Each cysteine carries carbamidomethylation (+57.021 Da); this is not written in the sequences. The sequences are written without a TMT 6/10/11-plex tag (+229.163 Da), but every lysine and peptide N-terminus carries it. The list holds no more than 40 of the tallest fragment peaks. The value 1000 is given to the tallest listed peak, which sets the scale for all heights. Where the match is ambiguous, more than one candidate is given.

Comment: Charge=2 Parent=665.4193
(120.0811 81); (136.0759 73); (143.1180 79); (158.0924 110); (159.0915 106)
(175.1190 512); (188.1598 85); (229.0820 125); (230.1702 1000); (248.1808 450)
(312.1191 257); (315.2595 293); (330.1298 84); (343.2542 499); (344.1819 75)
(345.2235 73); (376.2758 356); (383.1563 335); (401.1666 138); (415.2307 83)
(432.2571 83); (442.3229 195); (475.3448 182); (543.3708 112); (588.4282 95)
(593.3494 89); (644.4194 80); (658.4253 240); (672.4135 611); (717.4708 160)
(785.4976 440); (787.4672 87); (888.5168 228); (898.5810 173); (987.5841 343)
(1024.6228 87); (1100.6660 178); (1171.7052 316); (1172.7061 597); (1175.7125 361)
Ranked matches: {"LVTELLSGIR": "99%"}
Chemical formula: C57[13C]4H109N14[15N]O17
Matched intensity: 56%
Bonds covered: 8 of 9
Organism: Homo sapiens
Observed mass: 1328.824 Da
Order taken from the database: G8-I9
Assigned peaks: y1-NH3 158.0924 | y1 175.1190 | intact tag 230.1702 | a1 315.2595 | b1 343.2542 | int(TEL) 344.1819 | y3 345.2235 | y4-NH3 415.2307 | y4 432.2571 | b2 442.3229 | b3 543.3708 | a4 644.4194 | y6 658.4253 | b4 672.4135 | b5 785.4976 | y7 787.4672 | y8 888.5168 | b6 898.5810 | y9 987.5841 | b8-H2O 1024.6228

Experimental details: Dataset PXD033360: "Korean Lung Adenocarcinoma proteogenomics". The biological material was derived from Homo sapiens. Sample conditions: material: lung tissue; clinical group: never-smoker lung adenocarcinoma without EGFR or ALK alteration; extract: tryptic peptides, high-pH reversed-phase fraction, global proteome; fraction: 3. Proteolytic enzyme: trypsin. Mass spectrometer Q Exactive, fragmentation HCD.